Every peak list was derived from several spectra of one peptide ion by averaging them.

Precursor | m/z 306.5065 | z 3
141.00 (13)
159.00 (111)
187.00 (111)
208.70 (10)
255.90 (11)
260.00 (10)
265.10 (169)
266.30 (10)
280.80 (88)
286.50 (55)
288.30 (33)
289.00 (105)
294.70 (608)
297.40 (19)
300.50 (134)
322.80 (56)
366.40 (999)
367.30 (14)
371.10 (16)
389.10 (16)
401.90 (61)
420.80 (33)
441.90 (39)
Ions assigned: y4++ 265.10; y5++ +D 322.80; y6++ +S 366.40; y7++ +A 401.90; b2 +DA 187.00; a2 159.00; precursor-H2O+++ 300.50
Assignment: DASDLLRK [0.99]
PTMs: none
Calculated monoisotopic mass: 916.4978 Da
Bonds covered: 4 of 7
Protein's organism: Escherichia coli
Order not shown by the fragments: L5-K8

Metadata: The sample is from Escherichia coli. Spectra were acquired by CID fragmentation. Fragment m/z values are accurate only to about 0.5.